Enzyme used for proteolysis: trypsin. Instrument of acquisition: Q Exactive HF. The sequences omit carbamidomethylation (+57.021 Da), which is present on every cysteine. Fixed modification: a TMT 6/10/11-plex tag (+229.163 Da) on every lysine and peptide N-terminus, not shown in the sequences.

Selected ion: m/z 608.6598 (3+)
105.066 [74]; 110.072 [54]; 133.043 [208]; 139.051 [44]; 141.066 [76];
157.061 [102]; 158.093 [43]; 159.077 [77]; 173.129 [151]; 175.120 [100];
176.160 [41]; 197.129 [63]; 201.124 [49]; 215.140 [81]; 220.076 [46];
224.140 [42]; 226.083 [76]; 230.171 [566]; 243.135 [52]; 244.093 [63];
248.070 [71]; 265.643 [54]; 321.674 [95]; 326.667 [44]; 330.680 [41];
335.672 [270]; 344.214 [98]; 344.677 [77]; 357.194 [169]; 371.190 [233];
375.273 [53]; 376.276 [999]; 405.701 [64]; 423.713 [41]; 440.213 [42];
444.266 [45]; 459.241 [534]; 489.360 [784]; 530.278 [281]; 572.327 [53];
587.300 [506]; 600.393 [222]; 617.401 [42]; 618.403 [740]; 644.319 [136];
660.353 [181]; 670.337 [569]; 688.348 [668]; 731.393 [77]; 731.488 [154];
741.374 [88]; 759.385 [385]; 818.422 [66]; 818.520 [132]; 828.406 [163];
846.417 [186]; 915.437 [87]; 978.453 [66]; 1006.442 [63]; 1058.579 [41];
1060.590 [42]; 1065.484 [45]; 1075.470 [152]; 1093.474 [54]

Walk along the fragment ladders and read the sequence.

Precursor neutral mass is 1822.958 Da (m/z 608.6598, charge state 3+).

Here is the y series, read from the C-terminus and starting from water plus a proton (19.018):
y1 376.276: +357.258 = K(+229.16)
y2 489.360: +113.084 = L/I
y3 618.403: +129.043 = E
y4 731.488: +113.085 = L/I
y5 818.520: +87.032 = S
End of the y ladder to MH+: 1005.44 = residues not identified by this step

In the b series, reading runs from the N-terminus and begins at a proton (1.007):
b1 344.214: +343.207 = N with the terminal +229.16
b2 459.241: +115.027 = D
b3 530.278: +71.037 = A
b4 587.300: +57.022 = G
b5 688.348: +101.048 = T
b6 759.385: +71.037 = A
b7 846.417: +87.032 = S
b8 1006.442: +160.025 = C(+57.02)
b9 1093.474: +87.032 = S

The spectrum is assigned to NDAGTASCSIELK, calculated mass 1822.950 Da. Note that the steps do not separate L from I.

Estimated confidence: 0.99
Peaks accounted for: 376.28 -> y1, 489.36 -> y2, 618.40 -> y3, 731.49 -> y4, 818.52 -> y5, 344.21 -> b1, 459.24 -> b2, 530.28 -> b3, 587.30 -> b4, 688.35 -> b5, 759.39 -> b6, 846.42 -> b7, 1006.44 -> b8, 1093.47 -> b9, 600.39 -> y3-H2O, 670.34 -> b5-H2O, 741.37 -> b6-H2O, 828.41 -> b7-H2O, 1075.47 -> b9-H2O, 660.35 -> a5, 731.39 -> a6, 818.42 -> a7, 978.45 -> a8, 1065.48 -> a9, 141.07 -> int. GT-H2O, 159.08 -> int. GT, 173.13 -> int. SI-CO, 201.12 -> int. SI, 215.14 -> int. IE-CO, 220.08 -> int. SC-CO, 243.14 -> int. IE, 244.09 -> int. DAG, 248.07 -> int. SC, 133.04 -> Imm-C(cam), 230.17 -> whole tag